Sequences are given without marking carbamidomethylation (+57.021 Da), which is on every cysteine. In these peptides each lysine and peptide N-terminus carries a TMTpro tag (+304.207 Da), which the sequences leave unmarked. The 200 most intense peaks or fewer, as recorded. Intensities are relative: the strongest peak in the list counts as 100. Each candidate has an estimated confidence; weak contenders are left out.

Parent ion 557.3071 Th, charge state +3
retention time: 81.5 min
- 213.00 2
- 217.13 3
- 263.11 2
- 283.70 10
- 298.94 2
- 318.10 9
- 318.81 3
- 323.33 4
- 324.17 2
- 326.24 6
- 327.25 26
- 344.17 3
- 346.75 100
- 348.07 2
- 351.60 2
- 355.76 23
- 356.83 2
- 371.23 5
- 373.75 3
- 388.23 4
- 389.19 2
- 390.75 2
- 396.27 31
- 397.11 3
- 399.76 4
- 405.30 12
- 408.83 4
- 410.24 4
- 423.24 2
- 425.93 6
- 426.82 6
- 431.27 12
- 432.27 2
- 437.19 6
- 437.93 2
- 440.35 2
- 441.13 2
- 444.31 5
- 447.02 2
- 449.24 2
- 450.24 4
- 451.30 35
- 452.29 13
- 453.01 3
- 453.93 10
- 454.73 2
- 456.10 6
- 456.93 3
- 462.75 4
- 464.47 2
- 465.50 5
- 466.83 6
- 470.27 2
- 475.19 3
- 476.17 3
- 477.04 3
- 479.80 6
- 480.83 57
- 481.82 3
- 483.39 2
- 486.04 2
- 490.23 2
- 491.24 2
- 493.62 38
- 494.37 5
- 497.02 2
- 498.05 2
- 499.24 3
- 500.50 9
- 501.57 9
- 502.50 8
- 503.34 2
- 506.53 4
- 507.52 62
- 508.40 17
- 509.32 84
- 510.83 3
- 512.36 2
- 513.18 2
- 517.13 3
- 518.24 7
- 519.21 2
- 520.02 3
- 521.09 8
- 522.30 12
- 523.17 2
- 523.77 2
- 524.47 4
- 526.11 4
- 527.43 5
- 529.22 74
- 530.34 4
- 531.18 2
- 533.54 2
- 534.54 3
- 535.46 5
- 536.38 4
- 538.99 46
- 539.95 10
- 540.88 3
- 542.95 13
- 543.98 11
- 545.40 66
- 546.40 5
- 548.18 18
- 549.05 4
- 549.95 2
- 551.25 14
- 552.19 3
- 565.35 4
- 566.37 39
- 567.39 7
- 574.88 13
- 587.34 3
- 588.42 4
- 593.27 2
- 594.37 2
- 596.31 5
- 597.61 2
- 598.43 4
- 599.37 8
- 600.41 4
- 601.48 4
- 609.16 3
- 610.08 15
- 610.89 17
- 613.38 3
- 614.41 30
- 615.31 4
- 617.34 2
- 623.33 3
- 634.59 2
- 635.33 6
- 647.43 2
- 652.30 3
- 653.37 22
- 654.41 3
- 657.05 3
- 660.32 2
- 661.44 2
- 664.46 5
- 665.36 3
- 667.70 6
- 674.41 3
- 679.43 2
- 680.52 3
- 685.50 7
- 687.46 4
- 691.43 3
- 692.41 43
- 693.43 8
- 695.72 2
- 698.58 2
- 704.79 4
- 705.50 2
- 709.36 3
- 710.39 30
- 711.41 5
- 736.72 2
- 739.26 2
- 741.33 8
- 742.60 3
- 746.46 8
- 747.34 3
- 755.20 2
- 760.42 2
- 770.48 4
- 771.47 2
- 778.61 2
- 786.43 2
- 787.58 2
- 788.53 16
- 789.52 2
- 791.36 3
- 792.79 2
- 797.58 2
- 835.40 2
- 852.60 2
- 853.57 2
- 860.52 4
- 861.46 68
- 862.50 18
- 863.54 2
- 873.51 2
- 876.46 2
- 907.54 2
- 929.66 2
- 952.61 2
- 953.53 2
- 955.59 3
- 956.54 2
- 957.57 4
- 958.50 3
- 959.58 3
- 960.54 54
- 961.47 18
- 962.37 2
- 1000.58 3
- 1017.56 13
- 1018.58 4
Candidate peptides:
- FFFDVGSN(+0.98)K [secure]
Mass error: -0.8 ppm
Share of listed intensity explained: 34%
Cleavages seen: 7 of 8
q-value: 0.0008
From protein: Transcriptional activator protein Pur-alpha (PURA, Q00577)
Residues: 231-239
Organism: Homo sapiens
Observed mass: 1668.899 Da
Order not fixed by the main ion series: F1-F2
Annotation: 509.32 (b6^2), 861.46 (b4), 480.83 (b5^2), 960.54 (b5), 566.37 (y2), 451.30 (y1), 710.39 (y4), 327.25 (y3^2), 355.76 (y4^2), 653.37 (y3), 961.47 (b5 iso1), 862.50 (b4 iso1), 1017.56 (b6), 405.30 (y5^2), 431.27 (b4^2), 283.70 (y2^2), 453.93 (y6-18^2), 500.50 (b6-18^2), 746.46 (b3), 599.37 (b2), 567.39 (y2 iso1), 711.41 (y4 iso1), 1018.58 (b6 iso1), 600.41 (b2 iso1), 654.41 (y3 iso1), 747.34 (b3 iso1)

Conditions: The sample originates from Homo sapiens. Conditions of this sample: material: retina (macular punch inferior to fovea); mixed in multiplex: post-mortem interval 12 h and 18 h, 7 donors; fraction: high pH fraction 33% acetonitrile. The proteins had been digested by trypsin. Instrument = Orbitrap Eclipse; fragmentation = CID. Fragments were measured at unit resolution, so match them within 0.5 m/z.